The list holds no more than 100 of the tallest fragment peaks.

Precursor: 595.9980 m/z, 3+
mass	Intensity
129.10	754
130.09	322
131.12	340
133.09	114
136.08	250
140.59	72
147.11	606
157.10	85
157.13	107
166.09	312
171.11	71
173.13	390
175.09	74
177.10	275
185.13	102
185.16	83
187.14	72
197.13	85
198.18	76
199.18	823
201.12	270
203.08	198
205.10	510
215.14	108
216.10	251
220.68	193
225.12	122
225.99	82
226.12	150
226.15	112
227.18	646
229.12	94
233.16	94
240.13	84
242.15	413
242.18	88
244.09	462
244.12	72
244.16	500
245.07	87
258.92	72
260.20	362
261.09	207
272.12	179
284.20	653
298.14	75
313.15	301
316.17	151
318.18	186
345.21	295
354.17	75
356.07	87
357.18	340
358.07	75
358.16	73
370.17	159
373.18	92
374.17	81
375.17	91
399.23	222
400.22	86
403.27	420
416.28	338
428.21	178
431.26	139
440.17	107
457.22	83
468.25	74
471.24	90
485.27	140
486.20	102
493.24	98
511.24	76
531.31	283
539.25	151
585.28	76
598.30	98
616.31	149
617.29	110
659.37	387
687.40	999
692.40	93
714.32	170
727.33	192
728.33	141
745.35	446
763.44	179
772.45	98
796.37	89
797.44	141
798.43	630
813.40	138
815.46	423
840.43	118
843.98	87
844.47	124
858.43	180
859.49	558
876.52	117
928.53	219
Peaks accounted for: 147.11 y(1), 260.20 y(2), 416.28 y(4), 531.31 y(5), 687.40 y(7), 815.46 y(8), 928.53 y(9), 242.15 b(2), 485.27 b(5), 616.31 b(6), 745.35 b(7), 858.43 b(8), 129.10 y(1)-H2O, 130.09 y(1)-NH3, 797.44 y(8)-H2O, 798.43 y(8)-NH3, 399.23 y(8)-H2O²⁺, 225.12 b(2)-NH3, 468.25 b(5)-NH3, 598.30 b(6)-H2O, 727.33 b(7)-H2O, 728.33 b(7)-NH3, 840.43 b(8)-H2O, 272.12 internal GVD, 374.17 internal MEL, 375.17 internal GSVM
Leading candidate: LQGSVMELLQGVDGVIK
Confidence: 99%
Elemental formula: C78H136N20O25S | Matched intensity: 36% | Backbone bonds with an ion: 11 of 16 | From protein: Tripartite motif-containing protein 5 (TRIM5, Q9C035) | Residues: 239-255 | Protein's organism: Homo sapiens | Neutral mass: 1784.972 Da | Order not fixed by the main ion series: L1-Q2, G3-V5, G11-V12, G14-V15

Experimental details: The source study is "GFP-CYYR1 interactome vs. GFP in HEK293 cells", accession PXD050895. Origin (species): Homo sapiens. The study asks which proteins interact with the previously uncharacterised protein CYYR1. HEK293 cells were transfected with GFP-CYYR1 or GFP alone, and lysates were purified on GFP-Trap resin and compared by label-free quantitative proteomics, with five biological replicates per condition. Experimental condition: strain: HEK293; material: cell lysate; extract: GFP-Trap affinity pull-down. Digestion enzyme: trypsin. MS instrument: Q Exactive HF-X | fragmentation: HCD.